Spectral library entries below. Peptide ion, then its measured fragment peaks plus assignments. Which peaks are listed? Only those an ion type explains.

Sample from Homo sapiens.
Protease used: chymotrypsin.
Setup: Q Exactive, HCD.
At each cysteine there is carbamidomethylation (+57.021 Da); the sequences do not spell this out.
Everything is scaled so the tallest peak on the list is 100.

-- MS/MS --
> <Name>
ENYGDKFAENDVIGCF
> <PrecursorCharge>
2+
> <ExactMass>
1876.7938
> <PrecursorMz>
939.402
|Mass|Relative (%)|label|
|-----|-----|-----|
|120.081|11|F immonium|
|133.043|25|C(cam) immonium|
|136.075|10|Y immonium|
|166.086|6|y1|
|190.064|16|internal GC-CO|
|218.059|100|internal GC|
|226.082|8|b2-H2O|
|230.077|6|internal ND|
|244.092|13|b2|
|308.106|9|y2-H2O|
|326.117|57|y2|
|329.145|7|internal NDV|
|331.143|22|internal IGC|
|359.120|5|internal END|
|383.138|23|y3|
|389.145|4|b3-H2O|
|496.222|19|y4|
|561.198|4|b5-H2O|
|579.205|4|b5|
|633.256|5|b11-H2O++|
|633.756|7|b11-H2O++ isotope|
|642.261|20|b11++|
|692.304|3|y6-H2O|
|707.301|4|b6|
|836.359|11|b7-H2O|
|837.348|6|b7-NH3|
|854.365|9|b7|
|907.389|8|b8-H2O|
|925.406|9|b8|
|1054.447|5|b9|
|1265.506|10|b11-H2O|
|1283.522|20|b11|
|1364.579|8|b12-H2O|
|1365.576|9|b12-H2O isotope|
|1382.593|22|b12|
|1477.664|4|b13-H2O|
|1478.649|6|b13-NH3|
|1495.668|12|b13|
|1552.696|4|b14|
Match probability: 0.99

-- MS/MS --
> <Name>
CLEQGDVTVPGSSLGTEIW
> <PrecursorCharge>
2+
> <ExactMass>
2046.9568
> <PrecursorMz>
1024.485
|Mass|Relative (%)|label|
|-----|-----|-----|
|205.097|9|y1|
|231.097|3|internal TE|
|242.113|4|internal PGS|
|243.134|3|internal LE|
|246.126|7|a2|
|270.109|4|internal GTE-H2O|
|274.121|8|b2|
|288.119|5|internal GTE|
|301.115|4|internal QGD|
|318.181|15|y2|
|329.146|3|internal PGSS|
|400.184|3|internal QGDV|
|401.204|6|internal LGTE|
|403.163|14|b3|
|430.156|5|internal EQGD|
|442.228|7|internal PGSSL|
|499.252|4|internal PGSSLG|
|531.221|10|b4|
|588.244|3|b5|
|685.266|4|b6-H2O|
|686.247|3|b6-NH3|
|703.268|13|b6|
|718.375|3|y6|
|774.343|3|a7|
|784.330|3|b7-H2O|
|802.339|11|b7|
|885.375|20|b8-H2O|
|903.387|9|b8|
|984.445|24|b9-H2O|
|1002.456|17|b9|
|1028.508|9|y10-H2O|
|1046.514|100|y10|
Match probability: 0.99

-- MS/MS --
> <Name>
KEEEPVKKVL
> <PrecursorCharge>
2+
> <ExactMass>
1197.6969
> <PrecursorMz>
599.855
|Mass|Relative (%)|label|
|-----|-----|-----|
|132.102|5|y1|
|228.171|6|internal VK|
|231.170|21|y2|
|240.134|22|b2-H2O|
|257.196|8|internal KK|
|258.142|7|b2|
|325.223|15|internal PVK|
|356.265|7|internal VKK|
|359.265|19|y3|
|387.187|7|b3|
|453.318|8|internal PVKK|
|475.770|9|b8-H2O++|
|476.264|10|b8-NH3++|
|484.774|48|b8++|
|487.359|10|y4|
|516.228|10|b4|
|525.303|21|b9-H2O++|
|525.799|26|b9-NH3++|
|534.308|100|b9++|
|552.388|10|internal PVKKV|
|590.852|17|prec-H2O++|
|591.348|25|prec-NH3++|
|683.481|20|y6|
|684.361|5|a6|
|712.348|15|b6|
|812.524|5|y7|
|840.445|35|b7|
|941.569|11|y8|
|968.542|18|b8|
|1070.607|17|y9|
Match probability: 0.99